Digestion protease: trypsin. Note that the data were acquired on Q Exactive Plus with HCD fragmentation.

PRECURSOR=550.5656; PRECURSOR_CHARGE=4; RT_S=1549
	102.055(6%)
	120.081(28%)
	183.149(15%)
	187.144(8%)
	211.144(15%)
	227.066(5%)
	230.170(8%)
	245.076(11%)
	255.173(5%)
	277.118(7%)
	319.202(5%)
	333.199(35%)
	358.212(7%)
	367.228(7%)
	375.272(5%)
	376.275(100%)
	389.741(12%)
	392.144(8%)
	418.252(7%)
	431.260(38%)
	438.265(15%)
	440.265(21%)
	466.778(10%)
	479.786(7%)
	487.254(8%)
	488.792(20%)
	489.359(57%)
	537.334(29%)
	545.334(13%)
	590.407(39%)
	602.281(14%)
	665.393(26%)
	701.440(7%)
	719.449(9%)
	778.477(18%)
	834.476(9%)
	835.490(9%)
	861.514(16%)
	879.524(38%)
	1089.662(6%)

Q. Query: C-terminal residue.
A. K, lysine.

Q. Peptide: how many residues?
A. 15 residues in total.

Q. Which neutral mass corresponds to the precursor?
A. 2198.233 Da, calculated as (m/z − 1.00728) × 4.

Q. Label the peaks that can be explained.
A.
  102.06 immonium E
  120.08 immonium F
  183.15 int(PL-CO)
  211.14 int(PL)
  227.07 int(ED-H2O)
  230.17 cleaved tag
  245.08 int(ED)
  277.12 int(FE)
  333.20 b4^2+
  358.21 int(PLF)
  367.23 b1
  376.28 y1
  389.74 b5^2+
  392.14 int(FED)
  431.26 b6-H2O^2+
  438.27 b2
  440.27 b6^2+
  479.79 b7-H2O^2+
  487.25 int(PLFE)
  488.79 b7^2+
  489.36 y2
  537.33 b3
  545.33 b8^2+
  590.41 y3
  602.28 int(PLFED)
  665.39 b4
  701.44 y4-H2O
  719.45 y4
  778.48 b5
  834.48 y5
  861.51 b6-H2O
  879.52 b6
  1089.66 b8

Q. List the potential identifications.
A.
1. (tmt)-HAVQLTPLFEDETIK(tmt) (confidence 0.99)

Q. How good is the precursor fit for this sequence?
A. From the calculated m/z, 550.5661, an error of -0.9 ppm follows.

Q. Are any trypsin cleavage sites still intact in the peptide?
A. No missed cleavages.

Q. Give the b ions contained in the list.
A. b1, b2, b3, b4, b5, b6, b7 and b8.